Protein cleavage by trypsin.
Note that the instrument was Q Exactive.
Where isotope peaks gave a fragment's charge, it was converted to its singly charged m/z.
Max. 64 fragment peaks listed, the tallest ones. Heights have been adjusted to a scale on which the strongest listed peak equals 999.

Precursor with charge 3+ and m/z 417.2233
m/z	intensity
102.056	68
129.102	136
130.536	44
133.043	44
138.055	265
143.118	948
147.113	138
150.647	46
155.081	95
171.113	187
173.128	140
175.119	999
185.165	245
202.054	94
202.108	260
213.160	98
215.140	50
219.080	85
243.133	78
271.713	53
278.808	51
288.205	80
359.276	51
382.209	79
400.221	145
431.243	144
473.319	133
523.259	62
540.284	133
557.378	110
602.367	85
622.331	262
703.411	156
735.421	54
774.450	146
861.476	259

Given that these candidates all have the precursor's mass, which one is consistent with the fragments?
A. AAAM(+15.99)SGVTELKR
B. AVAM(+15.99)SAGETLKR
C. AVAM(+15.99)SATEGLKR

The answer is AVAM(+15.99)SATEGLKR, option C. Looking at matched b and y ions, we get 1 for A, 7 for B and 9 for C.

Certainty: 99%
Assignments: 102.056 imm. E | 143.118 a2 | 171.113 b2 | 175.119 y1 | 219.080 int AM(+15.99) | 431.243 y8++ | 473.319 y4 | 540.284 y10++ | 602.367 y5 | 703.411 y6 | 774.450 y7 | 861.476 y8